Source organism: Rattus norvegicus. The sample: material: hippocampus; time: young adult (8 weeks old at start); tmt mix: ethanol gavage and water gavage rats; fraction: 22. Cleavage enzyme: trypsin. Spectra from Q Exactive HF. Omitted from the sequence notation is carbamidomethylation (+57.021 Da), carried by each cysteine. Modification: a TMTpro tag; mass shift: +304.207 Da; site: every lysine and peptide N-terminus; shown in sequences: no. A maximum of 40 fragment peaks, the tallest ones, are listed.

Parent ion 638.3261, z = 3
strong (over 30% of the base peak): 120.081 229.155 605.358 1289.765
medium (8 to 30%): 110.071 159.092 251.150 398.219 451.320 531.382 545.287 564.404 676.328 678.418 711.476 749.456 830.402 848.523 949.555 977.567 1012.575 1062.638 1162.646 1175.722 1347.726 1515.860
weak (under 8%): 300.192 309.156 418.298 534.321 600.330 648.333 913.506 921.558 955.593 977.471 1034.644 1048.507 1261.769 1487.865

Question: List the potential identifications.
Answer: LLM(ox)AVENAQGFEGVD
Probability correct: 99%
Not ruled out: none

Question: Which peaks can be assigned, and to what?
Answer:
120.081 → immonium F
418.298 → b1
531.382 → b2
678.418 → b3
749.456 → b4
848.523 → b5
977.567 → b6
1162.646 → b8
1347.726 → b10